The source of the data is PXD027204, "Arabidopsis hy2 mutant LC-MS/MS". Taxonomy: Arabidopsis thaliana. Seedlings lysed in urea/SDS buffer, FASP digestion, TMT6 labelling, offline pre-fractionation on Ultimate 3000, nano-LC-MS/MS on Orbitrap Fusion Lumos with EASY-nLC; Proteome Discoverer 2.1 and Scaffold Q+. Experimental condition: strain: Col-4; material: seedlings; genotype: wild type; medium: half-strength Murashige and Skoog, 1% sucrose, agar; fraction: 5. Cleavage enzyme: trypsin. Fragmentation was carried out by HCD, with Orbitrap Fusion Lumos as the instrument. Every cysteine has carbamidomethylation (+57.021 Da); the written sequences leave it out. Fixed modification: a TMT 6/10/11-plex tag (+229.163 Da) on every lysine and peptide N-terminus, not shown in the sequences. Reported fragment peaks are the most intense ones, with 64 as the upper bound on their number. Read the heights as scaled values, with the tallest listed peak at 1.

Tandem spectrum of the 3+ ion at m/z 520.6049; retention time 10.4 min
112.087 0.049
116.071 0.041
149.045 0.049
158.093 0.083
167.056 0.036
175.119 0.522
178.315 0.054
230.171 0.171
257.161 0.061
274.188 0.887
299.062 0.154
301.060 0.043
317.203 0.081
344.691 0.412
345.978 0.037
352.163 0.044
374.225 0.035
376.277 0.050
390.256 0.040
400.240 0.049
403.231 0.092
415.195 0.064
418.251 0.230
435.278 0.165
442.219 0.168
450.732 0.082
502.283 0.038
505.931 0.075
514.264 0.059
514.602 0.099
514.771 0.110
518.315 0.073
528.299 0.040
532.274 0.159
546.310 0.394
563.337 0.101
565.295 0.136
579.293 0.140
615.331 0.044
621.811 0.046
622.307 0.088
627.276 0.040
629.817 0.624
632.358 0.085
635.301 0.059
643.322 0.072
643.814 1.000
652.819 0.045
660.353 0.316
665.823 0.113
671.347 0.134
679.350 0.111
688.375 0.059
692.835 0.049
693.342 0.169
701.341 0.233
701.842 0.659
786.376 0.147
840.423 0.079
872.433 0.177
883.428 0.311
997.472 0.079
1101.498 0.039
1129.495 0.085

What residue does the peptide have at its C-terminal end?
Arginine (R).

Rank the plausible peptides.
  STQNPDREEVR 99%

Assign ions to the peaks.
175.12,y1
274.19,y2
403.23,y3
532.27,y4
688.38,y5
344.69,y5^2
450.73,y7^2
622.31,y10^2
317.20,b1
418.25,b2
546.31,b3
660.35,b4
872.43,b6
514.77,b7^2
579.29,b8^2
643.81,b9^2
693.34,b10^2
158.09,y1-NH3
257.16,y2-NH3
514.26,y4-H2O
671.35,y5-NH3
786.38,y6-NH3
883.43,y7-NH3
442.22,y7-NH3^2
997.47,y8-NH3
400.24,b2-H2O
528.30,b3-H2O
643.32,b4-NH3
635.30,b9-NH3^2
390.26,a2
518.32,a3
632.36,a4
514.60,prec-H2O^3
415.20,internal REE
627.28,internal PDREE
112.09,immonium R-NH3
230.17,cleaved tag